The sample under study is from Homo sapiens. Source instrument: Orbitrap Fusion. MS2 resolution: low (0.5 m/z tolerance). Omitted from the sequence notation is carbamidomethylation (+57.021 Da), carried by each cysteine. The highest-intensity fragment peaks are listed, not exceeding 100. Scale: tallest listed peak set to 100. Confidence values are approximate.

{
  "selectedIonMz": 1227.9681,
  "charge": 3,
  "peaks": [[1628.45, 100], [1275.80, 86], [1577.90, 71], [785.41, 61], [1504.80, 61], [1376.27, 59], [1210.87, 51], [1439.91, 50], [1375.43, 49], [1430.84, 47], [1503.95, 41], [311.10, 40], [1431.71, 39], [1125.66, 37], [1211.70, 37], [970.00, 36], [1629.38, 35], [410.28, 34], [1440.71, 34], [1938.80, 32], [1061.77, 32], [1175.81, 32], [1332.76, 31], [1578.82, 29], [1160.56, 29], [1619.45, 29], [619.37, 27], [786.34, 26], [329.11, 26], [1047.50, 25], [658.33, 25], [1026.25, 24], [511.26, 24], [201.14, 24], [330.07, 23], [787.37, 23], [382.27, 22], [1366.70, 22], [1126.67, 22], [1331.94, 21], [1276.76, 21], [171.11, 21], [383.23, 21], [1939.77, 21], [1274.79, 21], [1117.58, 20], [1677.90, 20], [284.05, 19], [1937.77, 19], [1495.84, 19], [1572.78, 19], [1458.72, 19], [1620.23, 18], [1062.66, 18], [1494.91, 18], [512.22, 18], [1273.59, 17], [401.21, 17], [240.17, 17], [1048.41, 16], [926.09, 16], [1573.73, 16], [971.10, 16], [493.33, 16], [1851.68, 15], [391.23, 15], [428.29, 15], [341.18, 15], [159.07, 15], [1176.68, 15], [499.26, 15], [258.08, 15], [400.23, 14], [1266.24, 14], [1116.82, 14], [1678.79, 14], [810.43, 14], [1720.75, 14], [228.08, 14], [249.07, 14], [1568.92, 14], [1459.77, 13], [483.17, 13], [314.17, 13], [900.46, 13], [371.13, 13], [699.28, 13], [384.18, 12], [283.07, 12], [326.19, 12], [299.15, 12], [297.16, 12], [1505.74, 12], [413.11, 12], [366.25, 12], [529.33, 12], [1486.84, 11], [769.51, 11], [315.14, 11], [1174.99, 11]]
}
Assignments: b2 at 171.11; b3 at 228.08; b4-H2O at 311.10; b4 at 329.11; y3 at 391.23; a5 at 400.23; b5-H2O at 410.28; b5 at 428.29; b6-H2O at 511.26; b6 at 529.33; y5 at 619.37; b7-H2O at 658.33; y6 at 785.41; y6 iso1 at 786.34; y7 at 900.46; y15^2+ at 926.09; y17^2+ at 1026.25; y8 at 1047.50; y8 iso1 at 1048.41; y18^2+ at 1061.77; y19^2+ at 1125.66; y9 at 1160.56; y20^2+ at 1174.99; y21^2+ at 1210.87; y10 at 1273.59; y23^2+ at 1331.94; y24^2+ at 1375.43; y12 at 1458.72; y12 iso1 at 1459.77; y26^2+ at 1503.95; y13 at 1572.78; y13 iso1 at 1573.73
Peptide candidates:
- GIGTVTFEQSIEAVQAISMFNGQLLFDR(+10.01)PMHVK(+8.01) (0.99)
Modifications: a heavy SILAC label on R28 and a heavy SILAC label on K33
Explained intensity: 33%
Cleavages seen: 23 of 32
Taxon: Homo sapiens
Neutral mass: 3680.882 Da
Order not shown by the fragments: G1-I2, E8-Q9, I11-E12, I17-S18, M19-F20, G22-Q23, P29-M30, H31-K33